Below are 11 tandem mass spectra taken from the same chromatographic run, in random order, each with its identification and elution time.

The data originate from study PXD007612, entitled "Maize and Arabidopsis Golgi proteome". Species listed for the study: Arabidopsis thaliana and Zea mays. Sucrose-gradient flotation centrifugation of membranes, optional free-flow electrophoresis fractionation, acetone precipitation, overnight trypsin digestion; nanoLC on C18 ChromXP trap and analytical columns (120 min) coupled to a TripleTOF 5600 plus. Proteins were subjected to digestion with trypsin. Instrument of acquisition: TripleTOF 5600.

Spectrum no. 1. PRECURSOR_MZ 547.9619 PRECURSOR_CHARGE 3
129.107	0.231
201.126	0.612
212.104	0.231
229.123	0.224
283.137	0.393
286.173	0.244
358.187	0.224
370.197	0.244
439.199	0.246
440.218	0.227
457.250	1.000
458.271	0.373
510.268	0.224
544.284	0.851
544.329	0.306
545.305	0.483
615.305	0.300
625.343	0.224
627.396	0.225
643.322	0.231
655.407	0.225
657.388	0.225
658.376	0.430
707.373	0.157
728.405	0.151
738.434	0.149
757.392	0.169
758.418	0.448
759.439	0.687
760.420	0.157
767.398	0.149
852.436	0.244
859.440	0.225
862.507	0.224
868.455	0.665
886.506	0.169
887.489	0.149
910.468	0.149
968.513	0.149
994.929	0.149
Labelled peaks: 457.250 = y4, 544.284 = y5 +S, 657.388 = y6 +I, 758.418 = y7 +T, 886.506 = y8 +Q, 707.373 = y12(2+), 229.123 = b2 +EV, 643.322 = b5 +EVW, 440.218 = y4-17, 868.455 = y8-18, 968.513 = b8-17, 201.126 = a2
Proposed sequence: EVEVWLQTISPGQR - almost certain, 99%
RT (min): 44.2

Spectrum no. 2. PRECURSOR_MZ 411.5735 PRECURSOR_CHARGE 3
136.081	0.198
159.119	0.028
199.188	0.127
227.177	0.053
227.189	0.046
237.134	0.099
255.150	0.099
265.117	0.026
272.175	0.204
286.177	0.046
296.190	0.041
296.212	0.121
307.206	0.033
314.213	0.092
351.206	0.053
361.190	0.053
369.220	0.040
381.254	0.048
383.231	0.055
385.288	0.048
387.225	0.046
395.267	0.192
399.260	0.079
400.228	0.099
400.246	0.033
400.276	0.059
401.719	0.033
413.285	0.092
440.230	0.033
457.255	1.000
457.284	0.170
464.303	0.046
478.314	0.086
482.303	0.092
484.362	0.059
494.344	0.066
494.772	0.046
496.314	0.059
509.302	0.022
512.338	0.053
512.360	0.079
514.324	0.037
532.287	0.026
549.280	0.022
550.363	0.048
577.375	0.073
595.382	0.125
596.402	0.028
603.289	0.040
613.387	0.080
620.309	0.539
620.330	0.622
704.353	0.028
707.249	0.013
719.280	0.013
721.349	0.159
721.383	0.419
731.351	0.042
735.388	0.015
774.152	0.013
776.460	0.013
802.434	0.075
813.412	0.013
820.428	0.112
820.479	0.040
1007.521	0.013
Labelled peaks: 272.175 = y2 +PR, 400.228 = y3 +Q, 457.255 = y4 +G, 620.309 = y5 +Y, 721.349 = y6 +T, 361.190 = y6(2+), 820.428 = y7 +V, 227.177 = b2 +LL, 314.213 = b3 +S, 413.285 = b4 +V, 512.338 = b5 +V, 613.387 = b6 +T, 776.460 = b7 +Y, 255.150 = y2-17, 440.230 = y4-17, 603.289 = y5-17, 704.353 = y6-17, 802.434 = y7-18, 401.719 = y7-18(2+), 494.772 = y9-18(2+), 296.190 = b3-18, 395.267 = b4-18, 494.344 = b5-18, 595.382 = b6-18, 199.188 = a2, 385.288 = a4, 265.117 = internal TY, 286.177 = internal SVV, 387.225 = internal SVVT, 399.260 = internal LSVV
Proposed sequence: LLSVVTYGQPR - almost certain, 99%
RT (min): 34.0

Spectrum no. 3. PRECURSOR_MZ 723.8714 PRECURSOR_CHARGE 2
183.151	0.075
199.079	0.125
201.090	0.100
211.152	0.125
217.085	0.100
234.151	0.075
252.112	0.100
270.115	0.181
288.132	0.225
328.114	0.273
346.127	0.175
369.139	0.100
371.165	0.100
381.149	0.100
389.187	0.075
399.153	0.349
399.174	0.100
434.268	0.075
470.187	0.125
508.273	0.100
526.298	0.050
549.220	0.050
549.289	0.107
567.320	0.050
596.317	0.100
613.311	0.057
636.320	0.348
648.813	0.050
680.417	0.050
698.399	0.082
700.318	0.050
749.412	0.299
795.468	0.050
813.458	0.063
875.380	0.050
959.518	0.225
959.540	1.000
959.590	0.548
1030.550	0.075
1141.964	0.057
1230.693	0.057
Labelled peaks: 234.151 = y2 +SK, 434.268 = y4 +SL, 549.289 = y5 +D, 636.320 = y6 +S, 749.412 = y7 +I, 959.540 = y9 +PL, 1030.550 = y10 +A, 1230.693 = y12 +EA, 217.085 = b2 +ES, 346.127 = b3 +E, 199.079 = b2-18, 328.114 = b3-18, 399.153 = b4-18, 470.187 = b5-18, 201.090 = internal EA, 526.298 = internal PLISD
Proposed sequence: ESEAAPLISDSLSK - almost certain, 99%
RT (min): 34.3

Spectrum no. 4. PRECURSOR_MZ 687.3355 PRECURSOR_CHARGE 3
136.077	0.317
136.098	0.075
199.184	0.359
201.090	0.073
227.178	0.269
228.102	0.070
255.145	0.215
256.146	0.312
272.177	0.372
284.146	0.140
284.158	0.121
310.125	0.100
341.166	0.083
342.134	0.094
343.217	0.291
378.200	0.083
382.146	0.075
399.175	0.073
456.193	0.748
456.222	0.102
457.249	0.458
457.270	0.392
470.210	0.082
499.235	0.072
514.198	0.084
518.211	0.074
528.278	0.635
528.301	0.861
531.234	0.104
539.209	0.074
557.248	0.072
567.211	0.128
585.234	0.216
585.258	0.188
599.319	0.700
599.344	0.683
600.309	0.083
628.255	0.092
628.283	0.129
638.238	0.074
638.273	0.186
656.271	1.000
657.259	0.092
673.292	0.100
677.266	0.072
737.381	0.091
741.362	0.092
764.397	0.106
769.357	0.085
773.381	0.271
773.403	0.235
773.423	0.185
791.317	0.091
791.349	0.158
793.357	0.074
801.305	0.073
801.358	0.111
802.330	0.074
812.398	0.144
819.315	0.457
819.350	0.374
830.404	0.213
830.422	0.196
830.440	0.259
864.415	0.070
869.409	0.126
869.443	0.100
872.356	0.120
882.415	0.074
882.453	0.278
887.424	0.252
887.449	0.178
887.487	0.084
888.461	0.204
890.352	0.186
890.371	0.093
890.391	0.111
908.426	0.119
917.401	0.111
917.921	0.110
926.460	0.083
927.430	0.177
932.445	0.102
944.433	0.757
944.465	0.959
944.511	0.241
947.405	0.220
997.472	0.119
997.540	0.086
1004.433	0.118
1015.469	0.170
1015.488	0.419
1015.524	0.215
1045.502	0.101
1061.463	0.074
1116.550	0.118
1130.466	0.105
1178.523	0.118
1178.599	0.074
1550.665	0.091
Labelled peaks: 272.177 = y2 +PR, 343.217 = y3 +A, 457.249 = y4 +N, 528.278 = y5 +A, 599.319 = y6 +A, 773.381 = y8 +SS, 830.404 = y9 +G, 887.424 = y10 +G, 944.465 = y11 +G, 1015.488 = y12 +A, 1178.523 = y13 +Y, 1550.665 = y17, 917.401 = y19(2+) +PW, 227.178 = b2 +IL, 882.453 = b8, 1045.502 = b9 +Y, 1116.550 = b10 +A, 255.145 = y2-17, 378.200 = y8-18(2+), 812.398 = y9-18, 869.409 = y10-18, 926.460 = y11-18, 927.430 = y11-17, 997.472 = y12-18, 499.235 = y12-18(2+), 908.426 = y19-18(2+), 793.357 = b7-18, 864.415 = b8-18, 199.184 = a2, 585.234 = internal PWGDE, 656.271 = internal PWGDEA, 136.077 = immonium Y
Proposed sequence: ILPWGDEAYAGGGSSAANAPR - almost certain, 99%
RT (min): 38.5

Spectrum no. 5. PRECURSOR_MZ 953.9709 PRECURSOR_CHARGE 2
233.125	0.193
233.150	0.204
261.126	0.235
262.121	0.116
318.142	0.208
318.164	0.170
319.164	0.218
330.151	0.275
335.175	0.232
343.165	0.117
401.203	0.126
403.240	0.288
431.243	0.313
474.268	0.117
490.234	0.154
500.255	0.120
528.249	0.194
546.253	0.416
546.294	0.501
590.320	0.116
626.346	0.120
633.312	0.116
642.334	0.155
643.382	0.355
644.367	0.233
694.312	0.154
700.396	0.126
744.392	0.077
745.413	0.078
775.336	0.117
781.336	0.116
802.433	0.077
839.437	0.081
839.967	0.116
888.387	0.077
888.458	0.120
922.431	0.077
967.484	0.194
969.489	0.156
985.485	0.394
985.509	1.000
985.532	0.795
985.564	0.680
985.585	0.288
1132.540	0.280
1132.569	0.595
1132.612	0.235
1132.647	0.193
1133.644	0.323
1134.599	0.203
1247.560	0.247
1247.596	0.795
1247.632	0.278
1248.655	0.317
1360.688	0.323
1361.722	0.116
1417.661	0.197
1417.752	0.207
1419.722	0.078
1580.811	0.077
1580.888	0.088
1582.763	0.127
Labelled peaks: 319.164 = y3 +SGR, 546.294 = y6 +GAV, 744.392 = y8 +TP, 888.458 = y10 +SG, 985.509 = y11 +P, 1132.569 = y12 +F, 1247.596 = y13 +D, 1360.688 = y14 +I, 1417.752 = y15 +G, 1580.811 = y16 +Y, 839.437 = y17(2+) +P, 490.234 = b5, 775.336 = b8 +GID, 922.431 = b9 +F, 401.203 = y4-17, 626.346 = y7-17, 967.484 = y11-18, 642.334 = b7-18, 318.142 = internal PYG, 343.165 = internal PSGT, 546.253 = internal PYGID
Proposed sequence: AASPYGIDFPSGTPGAVSGR - almost certain, 99%
RT (min): 39.9

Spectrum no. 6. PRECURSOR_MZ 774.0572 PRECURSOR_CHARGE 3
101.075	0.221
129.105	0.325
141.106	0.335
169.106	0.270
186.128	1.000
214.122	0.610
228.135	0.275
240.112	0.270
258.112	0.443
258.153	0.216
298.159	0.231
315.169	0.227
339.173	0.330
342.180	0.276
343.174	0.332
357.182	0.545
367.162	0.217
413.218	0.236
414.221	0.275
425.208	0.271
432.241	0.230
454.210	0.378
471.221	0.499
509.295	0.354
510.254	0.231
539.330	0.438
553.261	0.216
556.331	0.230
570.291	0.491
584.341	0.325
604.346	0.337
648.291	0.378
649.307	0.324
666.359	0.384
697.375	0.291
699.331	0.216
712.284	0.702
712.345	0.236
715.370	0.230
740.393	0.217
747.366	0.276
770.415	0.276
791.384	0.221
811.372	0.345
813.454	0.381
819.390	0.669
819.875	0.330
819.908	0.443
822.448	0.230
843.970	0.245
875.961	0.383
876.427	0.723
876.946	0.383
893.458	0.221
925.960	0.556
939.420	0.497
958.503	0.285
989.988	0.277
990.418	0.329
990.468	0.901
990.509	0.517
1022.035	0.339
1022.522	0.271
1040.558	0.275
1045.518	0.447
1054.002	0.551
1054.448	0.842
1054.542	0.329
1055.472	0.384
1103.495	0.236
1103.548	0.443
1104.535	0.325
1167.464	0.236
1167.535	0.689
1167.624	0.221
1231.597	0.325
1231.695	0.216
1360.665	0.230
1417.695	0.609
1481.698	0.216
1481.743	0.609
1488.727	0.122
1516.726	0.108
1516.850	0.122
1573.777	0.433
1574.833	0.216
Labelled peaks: 712.284 = y6, 811.372 = y7 +V, 939.420 = y8 +Q, 1054.448 = y9 +D, 1167.535 = y10 +L, 1481.698 = y13 +GEK, 819.390 = y15(2+) +GV, 875.961 = y16(2+) +L, 989.988 = y18(2+) +EV, 1054.002 = y19(2+) +Q, 1103.548 = y20(2+) +V, 214.122 = b2 +NV, 342.180 = b3 +Q, 471.221 = b4 +E, 570.291 = b5 +V, 740.393 = b7 +LG, 648.291 = y6-64, 747.366 = y7-64, 1360.665 = y12-64, 1417.695 = y13-64, 1573.777 = y15-64, 1022.035 = y19-64(2+), 1045.518 = y19-17(2+), 454.210 = b4-17, 553.261 = b5-17, 666.359 = b6-17, 822.448 = b8-17, 186.128 = a2, 315.169 = internal GEK, 339.173 = internal VQE-18, 357.182 = internal VQE, 1022.522 = y19-64(2+) 13C
Proposed sequence: NVQEVLGVGEKLDQVSEM[+15.9949]SSR - almost certain, 99%
RT (min): 40.0

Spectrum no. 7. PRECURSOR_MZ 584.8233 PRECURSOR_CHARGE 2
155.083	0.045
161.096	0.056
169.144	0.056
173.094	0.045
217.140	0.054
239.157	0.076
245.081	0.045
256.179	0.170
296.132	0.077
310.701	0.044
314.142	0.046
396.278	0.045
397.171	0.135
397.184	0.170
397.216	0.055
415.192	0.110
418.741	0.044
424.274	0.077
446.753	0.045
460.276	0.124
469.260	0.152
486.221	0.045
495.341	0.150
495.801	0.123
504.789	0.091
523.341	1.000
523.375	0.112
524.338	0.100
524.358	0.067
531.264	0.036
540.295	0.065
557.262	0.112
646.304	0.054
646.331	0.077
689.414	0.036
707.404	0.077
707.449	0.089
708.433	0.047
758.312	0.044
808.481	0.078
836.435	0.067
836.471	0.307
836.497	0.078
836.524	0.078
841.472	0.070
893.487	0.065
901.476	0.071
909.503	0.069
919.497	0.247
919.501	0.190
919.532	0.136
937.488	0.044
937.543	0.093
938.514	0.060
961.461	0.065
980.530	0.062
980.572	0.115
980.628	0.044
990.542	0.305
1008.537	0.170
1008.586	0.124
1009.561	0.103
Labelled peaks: 161.096 = y2 +AA, 646.304 = y7, 256.179 = b2 +VR, 424.274 = b4 +PA, 523.341 = b5 +V, 310.701 = b6(2+) +P, 707.404 = b7 +S, 836.471 = b8 +E, 418.741 = b8(2+), 937.488 = b9 +T, 469.260 = b9(2+), 1008.537 = b10 +A, 504.789 = b10(2+), 540.295 = b11(2+) +A, 531.264 = y6-18, 239.157 = b2-17, 689.414 = b7-18, 919.501 = b9-18, 460.276 = b9-18(2+), 990.542 = b10-18, 396.278 = a4, 495.341 = a5, 808.481 = a8, 980.572 = a10, 155.083 = internal TA-18, 173.094 = internal TA, 296.132 = internal PSE-18, 314.142 = internal PSE, 415.192 = internal PSET, 486.221 = internal PSETA, 557.262 = internal PSETAA, 524.338 = b5 13C
Proposed sequence: VRPAVPSETAAA - almost certain, 99%
RT (min): 21.8

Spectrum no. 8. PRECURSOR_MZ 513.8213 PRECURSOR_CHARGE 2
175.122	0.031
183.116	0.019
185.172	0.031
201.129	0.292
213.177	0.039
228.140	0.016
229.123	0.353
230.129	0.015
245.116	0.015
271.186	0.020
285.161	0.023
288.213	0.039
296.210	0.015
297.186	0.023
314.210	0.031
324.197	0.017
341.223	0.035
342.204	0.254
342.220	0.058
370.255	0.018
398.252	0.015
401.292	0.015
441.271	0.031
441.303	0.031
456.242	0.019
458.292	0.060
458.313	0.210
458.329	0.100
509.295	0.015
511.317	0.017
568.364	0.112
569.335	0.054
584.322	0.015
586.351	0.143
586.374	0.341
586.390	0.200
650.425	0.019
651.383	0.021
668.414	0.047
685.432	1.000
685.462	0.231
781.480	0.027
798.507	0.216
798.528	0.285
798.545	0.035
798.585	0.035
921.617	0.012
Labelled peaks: 175.122 = y1 +R, 288.213 = y2 +L, 401.292 = y3 +L, 458.313 = y4 +G, 586.374 = y5 +Q, 685.432 = y6 +V, 798.528 = y7 +I, 229.123 = b2 +DL, 342.204 = b3 +I, 441.271 = b4 +V, 569.335 = b5 +Q, 271.186 = y2-17, 668.414 = y6-17, 781.480 = y7-17, 324.197 = b3-18, 201.129 = a2, 314.210 = a3, 228.140 = internal VQ, 285.161 = internal VQG, 341.223 = internal IVQ, 230.129 = b2 13C
Proposed sequence: DLIVQGLLR - almost certain, 99%
RT (min): 45.8

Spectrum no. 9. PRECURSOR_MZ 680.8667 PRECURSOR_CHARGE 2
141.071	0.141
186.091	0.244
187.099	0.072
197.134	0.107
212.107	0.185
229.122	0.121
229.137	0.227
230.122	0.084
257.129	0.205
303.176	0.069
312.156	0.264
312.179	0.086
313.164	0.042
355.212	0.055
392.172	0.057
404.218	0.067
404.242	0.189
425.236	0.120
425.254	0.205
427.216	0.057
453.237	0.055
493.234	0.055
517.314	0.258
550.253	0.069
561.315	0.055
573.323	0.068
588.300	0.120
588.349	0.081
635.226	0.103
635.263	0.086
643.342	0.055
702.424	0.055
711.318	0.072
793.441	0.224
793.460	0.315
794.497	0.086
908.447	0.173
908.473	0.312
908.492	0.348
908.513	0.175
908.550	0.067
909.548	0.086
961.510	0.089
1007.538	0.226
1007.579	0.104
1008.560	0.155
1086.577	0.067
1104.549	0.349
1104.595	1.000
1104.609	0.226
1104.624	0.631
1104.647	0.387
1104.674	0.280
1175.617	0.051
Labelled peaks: 303.176 = y2 +QR, 404.218 = y3 +T, 517.314 = y4 +L, 793.460 = y6 +LY, 908.492 = y7 +D, 1007.538 = y8 +V, 1104.609 = y9 +P, 1175.617 = y10 +A, 186.091 = b3 +GGA, 257.129 = b4 +A, 453.237 = b6 +PV, 1086.577 = y9-18, 643.342 = y12-18(2+), 550.253 = b7-18, 425.254 = a6, 312.156 = internal PVD, 425.236 = internal PVDL, 588.300 = internal PVDLY, 313.164 = internal PVD 13C
Proposed sequence: GGAAPVDLYLTQR - almost certain, 99%
RT (min): 36.5

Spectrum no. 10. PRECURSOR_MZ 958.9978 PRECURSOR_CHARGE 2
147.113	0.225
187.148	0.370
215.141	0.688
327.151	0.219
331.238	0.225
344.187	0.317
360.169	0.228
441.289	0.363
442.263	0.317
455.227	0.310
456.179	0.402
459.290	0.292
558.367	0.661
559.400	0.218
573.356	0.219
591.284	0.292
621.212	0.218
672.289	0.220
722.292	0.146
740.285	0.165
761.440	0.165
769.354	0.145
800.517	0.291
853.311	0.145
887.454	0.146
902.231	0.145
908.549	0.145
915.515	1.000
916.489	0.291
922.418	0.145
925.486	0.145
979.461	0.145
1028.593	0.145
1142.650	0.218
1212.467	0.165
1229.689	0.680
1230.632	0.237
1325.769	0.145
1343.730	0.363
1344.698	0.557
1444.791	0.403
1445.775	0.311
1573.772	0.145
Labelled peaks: 147.113 = y1 +K, 331.238 = y3 +LA, 459.290 = y4 +Q, 558.367 = y5 +V, 800.517 = y7 +EI, 915.515 = y8 +D, 1028.593 = y9 +L, 1142.650 = y10 +N, 1229.689 = y11 +S, 1343.730 = y12 +N, 1444.791 = y13 +T, 1573.772 = y14 +E, 215.141 = b2 +TL, 344.187 = b3 +E, 441.289 = y4-18, 442.263 = y4-17, 1325.769 = y12-18, 455.227 = b4-18, 187.148 = a2, 1445.775 = y13 13C
Proposed sequence: TLEETNSNLDEIVQLAK - almost certain, 99%
RT (min): 46.1

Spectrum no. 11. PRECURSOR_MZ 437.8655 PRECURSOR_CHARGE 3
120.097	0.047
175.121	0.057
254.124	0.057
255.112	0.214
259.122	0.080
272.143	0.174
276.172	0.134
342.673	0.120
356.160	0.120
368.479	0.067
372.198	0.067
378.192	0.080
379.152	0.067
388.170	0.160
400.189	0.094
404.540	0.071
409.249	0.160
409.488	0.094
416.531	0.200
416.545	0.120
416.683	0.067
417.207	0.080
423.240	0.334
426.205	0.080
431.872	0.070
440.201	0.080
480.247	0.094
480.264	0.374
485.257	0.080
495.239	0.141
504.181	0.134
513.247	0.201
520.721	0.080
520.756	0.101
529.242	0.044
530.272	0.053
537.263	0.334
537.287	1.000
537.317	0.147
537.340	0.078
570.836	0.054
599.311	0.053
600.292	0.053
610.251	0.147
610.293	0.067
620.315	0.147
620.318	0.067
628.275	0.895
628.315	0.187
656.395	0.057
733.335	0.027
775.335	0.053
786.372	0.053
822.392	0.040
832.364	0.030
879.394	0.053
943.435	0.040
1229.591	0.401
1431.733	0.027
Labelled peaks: 175.121 = y1 +R, 276.172 = y2 +T, 423.240 = y3 +F, 480.264 = y4 +G, 537.287 = y5 +G, 342.673 = y6(2+) +M[+15.9949], 400.189 = y7(2+) +D, 943.435 = y9 +GS, 520.721 = y10(2+) +P, 272.143 = b2 +DR, 426.205 = b4 +PG, 513.247 = b5 +S, 628.275 = b6 +D, 775.335 = b7 +M[+15.9949], 388.170 = b7(2+), 832.364 = b8 +G, 416.683 = b8(2+), 620.318 = y6-64, 822.392 = y8-64, 254.124 = b2-18, 255.112 = b2-17, 495.239 = b5-18, 610.251 = b6-18, 379.152 = b7-18(2+), 485.257 = a5, 600.292 = a6, 416.531 = p-64(3+), 431.872 = p-18(3+), 504.181 = internal PGSDM[+15.9949]
Proposed sequence: DRPGSDM[+15.9949]GGFTR - almost certain, 99%
RT (min): 15.9